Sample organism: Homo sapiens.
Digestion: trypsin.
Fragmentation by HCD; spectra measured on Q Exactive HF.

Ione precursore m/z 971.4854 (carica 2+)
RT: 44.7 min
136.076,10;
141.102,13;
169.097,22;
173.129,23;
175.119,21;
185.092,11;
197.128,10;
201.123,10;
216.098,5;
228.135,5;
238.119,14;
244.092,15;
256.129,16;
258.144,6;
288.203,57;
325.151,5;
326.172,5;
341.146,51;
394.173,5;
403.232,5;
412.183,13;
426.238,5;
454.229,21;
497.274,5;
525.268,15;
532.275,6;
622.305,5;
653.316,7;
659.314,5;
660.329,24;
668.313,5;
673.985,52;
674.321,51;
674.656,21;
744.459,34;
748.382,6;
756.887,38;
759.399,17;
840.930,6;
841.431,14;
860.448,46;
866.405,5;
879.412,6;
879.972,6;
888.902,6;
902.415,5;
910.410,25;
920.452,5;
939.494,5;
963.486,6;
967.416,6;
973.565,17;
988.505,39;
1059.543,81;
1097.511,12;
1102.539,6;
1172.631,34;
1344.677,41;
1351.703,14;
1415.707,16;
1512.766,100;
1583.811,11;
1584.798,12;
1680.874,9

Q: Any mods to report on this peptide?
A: Yes, the peptide is modified: carbamidomethylation on D8.

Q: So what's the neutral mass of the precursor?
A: Evaluating 2 × (m/z − 1.00728) gives 1940.956 Da.

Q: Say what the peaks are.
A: 141.102 [int(PA-CO)]; 169.097 [int(PA)]; 173.129 [int(TV-CO)]; 175.119 [y1]; 185.092 [int(SP)]; 201.123 [int(TV)]; 228.135 [int(VQ)]; 238.119 [int(SPA-H2O)]; 244.092 [b3-H2O]; 256.129 [int(SPA)]; 288.203 [y2]; 341.146 [b4-H2O]; 403.232 [y3]; 412.183 [b5-H2O]; 454.229 [int(PAD[Carbamidomethyl]I)]; 525.268 [int(PAD[Carbamidomethyl]IA)]; 532.275 [y4]; 660.329 [y5]; 748.382 [y13-NH3++]; 756.887 [y13++]; 759.399 [y6]; 840.930 [y15++]; 860.448 [y7]; 988.505 [y8]; 1059.543 [y9]; 1172.631 [y10]; 1344.677 [y11]; 1415.707 [y12]; 1512.766 [y13]; 1583.811 [y14]; 1680.874 [y15]

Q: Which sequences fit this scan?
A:
1. SSSPAPAD[Carbamidomethyl]IAQTVQEDLR	90%

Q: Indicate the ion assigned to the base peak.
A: That's y13 at m/z 1512.766, in other words the last 13 residues (PADIAQTVQEDLR), charge 1+.

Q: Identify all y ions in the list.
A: y1, y2, y3, y4, y5, y6, y7, y8, y9, y10, y11, y12, y13, y14 and y15.